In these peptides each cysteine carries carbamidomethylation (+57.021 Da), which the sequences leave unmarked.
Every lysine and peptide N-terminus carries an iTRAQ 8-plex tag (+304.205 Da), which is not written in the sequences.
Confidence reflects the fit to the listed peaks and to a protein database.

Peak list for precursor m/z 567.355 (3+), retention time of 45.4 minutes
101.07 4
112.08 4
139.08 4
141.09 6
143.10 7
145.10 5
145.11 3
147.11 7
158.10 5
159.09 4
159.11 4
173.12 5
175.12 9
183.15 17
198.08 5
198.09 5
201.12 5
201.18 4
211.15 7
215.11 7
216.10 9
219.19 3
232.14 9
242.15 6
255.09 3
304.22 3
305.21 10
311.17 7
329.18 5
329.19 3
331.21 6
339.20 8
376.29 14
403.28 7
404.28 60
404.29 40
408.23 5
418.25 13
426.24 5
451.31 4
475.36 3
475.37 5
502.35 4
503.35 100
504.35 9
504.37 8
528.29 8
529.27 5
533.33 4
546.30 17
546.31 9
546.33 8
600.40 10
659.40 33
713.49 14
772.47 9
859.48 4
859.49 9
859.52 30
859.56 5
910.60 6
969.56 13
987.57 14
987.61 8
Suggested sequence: VVPIQSLLQSVGR
Conf.: 99%
Mods: only the fixed ones
Molecular formula: C69[13C]7H134N21[15N]O21
Calculated monoisotopic mass: 1699.0299 Da
Intensity explained: 57%
Bond coverage: 12 of 12
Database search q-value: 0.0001
Measured neutral mass: 1699.043 Da
Stretches of unproven order: none
Matched peaks: 175.12 [y1 +R]; 232.14 [y2 +G]; 331.21 [y3 +V]; 418.25 [y4 +S]; 546.30 [y5 +Q]; 659.40 [y6 +L]; 772.47 [y7 +L]; 859.49 [y8 +S]; 987.57 [y9 +Q]; 404.28 [b1 +V]; 503.35 [b2 +V]; 600.40 [b3 +P]; 713.49 [b4 +I]; 158.10 [y1-17]; 215.11 [y2-17]; 528.29 [y5-18]; 529.27 [y5-17]; 969.56 [y9-18]; 376.29 [a1]; 475.36 [a2]; 201.12 [int(SL)]; 211.15 [int(PI)]; 339.20 [int(PIQ)]; 426.24 [int(PIQS)]

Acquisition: Species of origin: Arachis hypogaea. Conditions of this sample: run type: fraction series; material: shell; extract: high-pH reversed-phase peptide fraction; itraq channels: mixed treatment conditions. Enzymatic digestion was performed using trypsin. The peptides were measured on TripleTOF 5600.